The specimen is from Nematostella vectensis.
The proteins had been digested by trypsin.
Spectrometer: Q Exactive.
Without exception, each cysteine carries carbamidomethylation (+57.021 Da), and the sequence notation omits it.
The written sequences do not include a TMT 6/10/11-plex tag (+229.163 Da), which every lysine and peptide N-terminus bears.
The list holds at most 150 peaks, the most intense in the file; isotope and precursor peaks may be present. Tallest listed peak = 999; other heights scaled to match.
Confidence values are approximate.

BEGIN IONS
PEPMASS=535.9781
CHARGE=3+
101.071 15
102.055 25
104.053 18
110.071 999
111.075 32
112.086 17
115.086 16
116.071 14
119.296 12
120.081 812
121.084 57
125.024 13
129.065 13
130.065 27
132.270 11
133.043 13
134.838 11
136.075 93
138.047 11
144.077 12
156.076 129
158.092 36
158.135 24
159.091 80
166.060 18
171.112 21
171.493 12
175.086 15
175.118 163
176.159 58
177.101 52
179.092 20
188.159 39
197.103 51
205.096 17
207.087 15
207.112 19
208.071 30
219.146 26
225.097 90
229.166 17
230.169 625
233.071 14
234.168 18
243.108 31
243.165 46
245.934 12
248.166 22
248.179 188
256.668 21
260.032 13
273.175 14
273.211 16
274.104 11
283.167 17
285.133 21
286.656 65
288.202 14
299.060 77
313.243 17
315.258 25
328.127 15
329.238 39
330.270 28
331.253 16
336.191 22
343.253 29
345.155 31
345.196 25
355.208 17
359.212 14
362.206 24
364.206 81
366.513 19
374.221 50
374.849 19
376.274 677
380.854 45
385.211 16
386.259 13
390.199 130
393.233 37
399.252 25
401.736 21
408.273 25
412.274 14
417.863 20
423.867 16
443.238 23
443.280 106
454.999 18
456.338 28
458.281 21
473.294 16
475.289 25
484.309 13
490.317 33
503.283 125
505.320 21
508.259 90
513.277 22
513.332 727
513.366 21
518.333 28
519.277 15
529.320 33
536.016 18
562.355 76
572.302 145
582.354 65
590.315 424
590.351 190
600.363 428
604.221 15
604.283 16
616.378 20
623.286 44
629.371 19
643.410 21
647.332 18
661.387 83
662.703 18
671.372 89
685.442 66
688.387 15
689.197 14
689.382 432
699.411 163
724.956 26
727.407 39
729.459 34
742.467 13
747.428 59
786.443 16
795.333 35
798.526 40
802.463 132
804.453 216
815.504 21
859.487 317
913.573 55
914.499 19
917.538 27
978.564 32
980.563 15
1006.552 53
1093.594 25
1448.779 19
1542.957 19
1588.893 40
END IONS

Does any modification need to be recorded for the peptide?
No, none to report.

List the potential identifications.
CLSVLGFSHK 0.99

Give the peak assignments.
110.071  immonium H
111.075  immonium H isotope
120.081  immonium F
121.084  immonium F isotope
133.043  immonium C(cam)
171.112  internal LG
177.101  internal GF-28
197.103  internal SH-28
205.096  internal GF
207.087  internal SH-18
225.097  internal SH
230.169  tag ion
362.206  a1
374.221  y4(2+)
376.274  y1
390.199  b1
475.289  a2
503.283  b2
513.332  y2
572.302  b3-18
582.354  y3-18
590.315  b3
600.363  y3
661.387  a4
671.372  b4-18
689.382  b4
747.428  y4
786.443  y5-18
802.463  b5
804.453  y5
859.487  b6
917.538  y6
978.564  a7
1006.552  b7
1093.594  b8